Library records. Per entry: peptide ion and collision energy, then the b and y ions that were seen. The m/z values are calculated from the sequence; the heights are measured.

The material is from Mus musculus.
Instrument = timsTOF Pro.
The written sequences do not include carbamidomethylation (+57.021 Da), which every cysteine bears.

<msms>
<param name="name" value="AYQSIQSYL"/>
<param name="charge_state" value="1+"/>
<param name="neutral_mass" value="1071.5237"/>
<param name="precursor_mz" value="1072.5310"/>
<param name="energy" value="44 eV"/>
<moz>363.166 450.198 510.256 563.282 623.340 691.341 710.372 778.373 838.430 941.436</moz>
<relInt>0.49 0.43 0.92 0.70 0.65 0.51 0.61 0.41 1.00 0.63</relInt>
<label>"b3" "b4" "y4" "b5" "y5" "b6" "y6" "b7" "y7" "b8"</label>
</msms>

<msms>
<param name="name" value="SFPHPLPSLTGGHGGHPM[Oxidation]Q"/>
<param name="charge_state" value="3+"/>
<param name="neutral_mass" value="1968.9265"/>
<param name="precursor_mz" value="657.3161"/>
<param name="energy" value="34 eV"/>
<moz>332.160 390.166 391.165 418.677 447.188 469.219 497.712 597.770 642.266 646.296 679.356 693.352 702.838 751.364 776.409 790.392 836.347 863.441 893.368 976.525 994.416 1077.573</moz>
<relInt>0.57 0.35 0.40 0.48 0.56 0.54 0.28 0.46 0.36 1.00 0.26 0.28 0.30 0.67 0.30 0.51 0.24 0.39 0.32 0.21 0.72 0.15</relInt>
<label>"b3" "y7^2" "y3" "y8^2" "y9^2" "b4" "y10^2" "y12^2" "y6" "y13^2" "b6" "b14^2" "y14^2" "y15^2" "b7" "b16^2" "y8" "b8" "y9" "b9" "y10" "b10"</label>
</msms>

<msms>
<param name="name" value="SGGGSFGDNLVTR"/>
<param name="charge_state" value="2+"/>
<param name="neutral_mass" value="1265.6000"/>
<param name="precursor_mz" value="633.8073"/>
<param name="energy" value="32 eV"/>
<moz>346.136 375.235 488.319 493.204 550.226 602.362 665.253 717.389 774.410 892.380 921.479 991.448 1008.511 1065.532</moz>
<relInt>0.69 0.32 0.44 0.32 0.60 0.39 0.25 1.00 0.85 0.46 0.29 0.28 0.39 0.07</relInt>
<label>"b5" "y3" "y4" "b6" "b7" "y5" "b8" "y6" "y7" "b10" "y8" "b11" "y9" "y10"</label>
</msms>

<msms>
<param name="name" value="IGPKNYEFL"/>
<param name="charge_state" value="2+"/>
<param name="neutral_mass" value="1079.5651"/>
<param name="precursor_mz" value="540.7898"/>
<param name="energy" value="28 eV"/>
<moz>408.213 510.303 673.367 802.409 813.414 910.467 949.478 967.488</moz>
<relInt>0.26 0.27 1.00 0.81 0.25 0.29 0.37 0.08</relInt>
<label>"y3" "b5" "b6" "b7" "y6" "y7" "b8" "y8"</label>
</msms>

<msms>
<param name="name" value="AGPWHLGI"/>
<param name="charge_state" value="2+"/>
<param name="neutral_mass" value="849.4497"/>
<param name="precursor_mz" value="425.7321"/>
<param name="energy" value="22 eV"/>
<moz>412.198 439.266 549.257 625.346 662.341 719.362 722.398 779.420</moz>
<relInt>0.19 0.19 0.48 0.79 0.44 0.59 1.00 0.59</relInt>
<label>"b4" "y4" "b5" "y5" "b6" "b7" "y6" "y7"</label>
</msms>

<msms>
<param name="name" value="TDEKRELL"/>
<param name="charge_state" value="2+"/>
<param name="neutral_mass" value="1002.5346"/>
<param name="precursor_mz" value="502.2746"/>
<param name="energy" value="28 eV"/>
<moz>346.124 530.330 630.321 658.425 759.363 787.467 872.447 902.494</moz>
<relInt>0.45 0.40 0.39 1.00 0.53 0.95 0.42 0.16</relInt>
<label>"b3" "y4" "b5" "y5" "b6" "y6" "b7" "y7"</label>
</msms>

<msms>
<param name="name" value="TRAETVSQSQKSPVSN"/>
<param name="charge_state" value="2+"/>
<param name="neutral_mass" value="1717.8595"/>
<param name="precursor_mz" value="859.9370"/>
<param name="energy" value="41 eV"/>
<moz>329.193 416.214 458.236 503.246 631.341 658.352 745.384 846.432 873.442 960.474 1088.533</moz>
<relInt>0.38 1.00 0.13 0.60 0.42 0.52 0.25 0.15 0.51 0.13 0.22</relInt>
<label>"b3" "y4" "b4" "y5" "y6" "b6" "b7" "y8" "b8" "b9" "b10"</label>
</msms>

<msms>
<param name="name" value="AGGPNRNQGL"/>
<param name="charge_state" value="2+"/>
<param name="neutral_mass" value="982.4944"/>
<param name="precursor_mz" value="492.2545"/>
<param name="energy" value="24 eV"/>
<moz>397.183 431.225 553.284 587.326 667.327 701.369 795.386 798.422 852.407 855.443 912.465</moz>
<relInt>0.30 0.33 0.48 0.22 0.88 0.81 1.00 0.42 0.29 0.20 0.44</relInt>
<label>"b5" "y4" "b6" "y5" "b7" "y6" "b8" "y7" "b9" "y8" "y9"</label>
</msms>

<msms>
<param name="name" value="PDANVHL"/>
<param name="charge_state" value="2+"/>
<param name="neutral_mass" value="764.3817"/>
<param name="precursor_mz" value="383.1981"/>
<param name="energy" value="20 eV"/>
<moz>368.229 398.167 482.272 497.235 553.309 634.294 668.336</moz>
<relInt>0.09 0.86 0.68 0.47 0.86 0.51 1.00</relInt>
<label>"y3" "b4" "y4" "b5" "y5" "b6" "y6"</label>
</msms>